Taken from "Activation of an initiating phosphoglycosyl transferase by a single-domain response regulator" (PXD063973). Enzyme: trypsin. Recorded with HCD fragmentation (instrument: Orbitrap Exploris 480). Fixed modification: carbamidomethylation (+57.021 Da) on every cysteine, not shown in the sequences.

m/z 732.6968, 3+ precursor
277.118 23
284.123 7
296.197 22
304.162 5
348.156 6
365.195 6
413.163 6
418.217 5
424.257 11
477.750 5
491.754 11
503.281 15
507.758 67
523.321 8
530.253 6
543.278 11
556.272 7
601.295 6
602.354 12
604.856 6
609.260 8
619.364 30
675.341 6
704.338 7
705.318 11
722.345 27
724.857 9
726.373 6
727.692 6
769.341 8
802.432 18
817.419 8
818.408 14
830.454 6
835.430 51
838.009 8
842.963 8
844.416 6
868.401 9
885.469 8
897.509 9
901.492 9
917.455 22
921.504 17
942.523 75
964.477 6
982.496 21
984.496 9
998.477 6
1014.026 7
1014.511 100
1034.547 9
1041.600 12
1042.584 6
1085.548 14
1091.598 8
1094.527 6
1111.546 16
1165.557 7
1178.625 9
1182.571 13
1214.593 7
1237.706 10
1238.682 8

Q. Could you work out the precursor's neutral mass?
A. With 1.00728 as the proton mass, (m/z − 1.00728) × 3 = 2195.069 Da.

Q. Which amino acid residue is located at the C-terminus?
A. It is lysine (K).

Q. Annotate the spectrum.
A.
- y(4), 503.281
- y(5), 602.354
- y(7), 802.432
- y(8), 917.455
- y(9), 1014.511
- y(9)^2, 507.758
- y(10), 1085.548
- y(10)^2, 543.278
- y(11), 1214.593
- b(3), 365.195
- b(5), 609.260
- b(6), 722.345
- b(7), 835.430
- b(7)^2, 418.217
- b(8), 982.496
- b(8)^2, 491.754
- b(9), 1111.546
- b(9)^2, 556.272
- b(10), 1182.571
- b(6)-18, 704.338
- b(6)-17, 705.318
- b(7)-18, 817.419
- b(7)-17, 818.408
- b(8)-18, 964.477
- b(9)-17, 1094.527
- b(10)-17, 1165.557
- int FE, 277.118
- int APD, 284.123
- int FEA, 348.156

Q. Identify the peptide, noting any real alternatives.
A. QVHDELLFEAPDAEVEQVK [confident, 99%]

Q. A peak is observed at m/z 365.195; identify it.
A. m/z 365.195: b(3), the first 3 residues (QVH), charge 1+.

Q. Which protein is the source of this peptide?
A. DNA polymerase I (polA, Q1D7R1), residues 859 to 877.

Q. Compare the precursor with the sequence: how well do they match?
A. That is an error of -2.8 ppm, since the calculated m/z is 732.6988.